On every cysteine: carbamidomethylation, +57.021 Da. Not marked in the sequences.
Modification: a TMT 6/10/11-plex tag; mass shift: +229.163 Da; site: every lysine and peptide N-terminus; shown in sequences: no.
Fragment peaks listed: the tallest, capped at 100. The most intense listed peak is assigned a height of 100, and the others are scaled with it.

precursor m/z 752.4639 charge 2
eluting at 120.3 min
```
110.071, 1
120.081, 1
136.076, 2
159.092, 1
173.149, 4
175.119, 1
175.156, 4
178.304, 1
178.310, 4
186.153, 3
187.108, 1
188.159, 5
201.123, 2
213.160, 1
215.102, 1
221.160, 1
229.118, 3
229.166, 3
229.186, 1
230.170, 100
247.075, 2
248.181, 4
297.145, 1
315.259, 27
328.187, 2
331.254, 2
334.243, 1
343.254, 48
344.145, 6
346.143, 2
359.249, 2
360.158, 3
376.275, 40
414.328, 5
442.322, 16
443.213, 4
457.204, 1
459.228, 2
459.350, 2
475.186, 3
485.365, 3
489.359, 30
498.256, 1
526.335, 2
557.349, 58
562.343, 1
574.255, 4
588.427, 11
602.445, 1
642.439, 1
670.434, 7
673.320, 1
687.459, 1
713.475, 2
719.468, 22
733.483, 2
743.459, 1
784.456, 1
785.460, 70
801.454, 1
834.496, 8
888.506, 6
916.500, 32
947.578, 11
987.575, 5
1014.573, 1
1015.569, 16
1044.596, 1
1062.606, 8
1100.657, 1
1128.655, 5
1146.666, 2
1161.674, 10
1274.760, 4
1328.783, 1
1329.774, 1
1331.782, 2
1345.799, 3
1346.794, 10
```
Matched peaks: 376.275 y1+ +K; 489.359 y2+ +L; 588.427 y3+ +V; 719.468 y4+ +M; 834.496 y5+ +D; 947.578 y6+ +L; 1062.606 y7+ +D; 1161.674 y8+ +V; 343.254 b1+ +L; 442.322 b2+ +V; 557.349 b3+ +D; 670.434 b4+ +L; 785.460 b5+ +D; 916.500 b6+ +M; 1015.569 b7+ +V; 1128.655 b8+ +L; 359.249 y1-NH3+; 1044.596 y7-H2O+; 315.259 a1+; 414.328 a2+; 642.439 a4+; 888.506 a6+; 987.575 a7+; 1100.657 a8+; 743.459 parent-H2O++; 187.108 internal VD-CO; 201.123 internal DL-CO; 213.160 internal VL; 215.102 internal VD; 229.118 internal DL; 247.075 internal DM; 328.187 internal VDL; 344.145 internal DLD; 346.143 internal DMV; 360.158 internal LDM; 443.213 internal VDLD; 459.228 internal LDMV; 475.186 internal DLDM; 230.170 intact tag
Ranked matches:
#1 LVDLDMVLK - firm
Calculated mass: 1502.9148 Da
Measured neutral mass: 1502.913 Da
Cleavage: one end was not made by the enzyme
Stretches of unproven order: none

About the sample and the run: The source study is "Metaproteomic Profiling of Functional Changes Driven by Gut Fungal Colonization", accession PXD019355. The sample analysed here came from Mus musculus. The sample: material: jejunal tissue. The enzyme used for digestion was trypsin. For these measurements the instrument was Orbitrap Fusion Lumos and fragmentation was done by HCD.